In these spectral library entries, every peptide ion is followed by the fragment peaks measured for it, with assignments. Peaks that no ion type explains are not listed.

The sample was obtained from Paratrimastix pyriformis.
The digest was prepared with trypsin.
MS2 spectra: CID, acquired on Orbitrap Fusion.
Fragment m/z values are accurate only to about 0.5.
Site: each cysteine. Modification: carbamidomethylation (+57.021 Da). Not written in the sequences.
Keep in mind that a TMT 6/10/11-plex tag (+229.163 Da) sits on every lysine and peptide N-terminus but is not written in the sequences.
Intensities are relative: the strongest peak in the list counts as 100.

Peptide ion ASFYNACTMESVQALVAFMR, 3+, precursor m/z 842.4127
306.24;8.7 = y(2)
453.21;30.5 = y(3)
454.21;6.7 = y(3)+i
524.24;42.4 = y(4)
525.24;12.7 = y(4)+i
623.26;23.4 = y(5)
624.32;7.5 = y(5)+i
698.23;2.7 = b(4)
703.16;10.6 = b(10)^2
736.42;13.5 = y(6)
737.63;16.2 = b(11)-18^2
746.21;3.0 = b(11)^2
787.18;25.8 = b(12)-18^2
807.47;15.6 = y(7)
808.53;7.0 = y(7)+i
812.40;4.1 = b(5)
883.39;6.3 = b(6)
884.53;2.5 = b(6)+i
895.80;100.0 = b(14)^2
935.50;13.6 = y(8)
936.48;9.9 = y(8)+i
952.23;46.3 = b(15)^2
1001.93;72.8 = b(16)^2
1034.72;4.8 = y(9)
1035.62;2.4 = y(9)+i
1037.42;57.9 = b(17)^2
1043.45;6.8 = b(7)
1110.51;4.4 = b(18)^2
1121.63;6.4 = y(10)
1122.63;3.7 = y(10)+i
1144.64;5.2 = b(8)
1250.72;2.9 = y(11)
1275.70;2.4 = b(9)
1404.60;3.0 = b(10)
1590.81;2.4 = b(12)
Estimated confidence: high

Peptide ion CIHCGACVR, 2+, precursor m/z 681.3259
362.20;16.5 = a(1)
390.22;44.7 = b(1)
503.36;24.0 = b(2)
544.77;41.3 = b(7)^2
562.19;22.7 = y(5)
640.35;30.2 = b(3)
641.32;12.9 = b(3)+i
672.49;100.0 = precursor-18^2
722.36;44.1 = y(6)
857.43;8.4 = b(5)
859.21;58.3 = y(7)
928.43;10.1 = b(6)
972.52;27.7 = y(8)
1187.66;19.8 = b(8)
Estimated confidence: high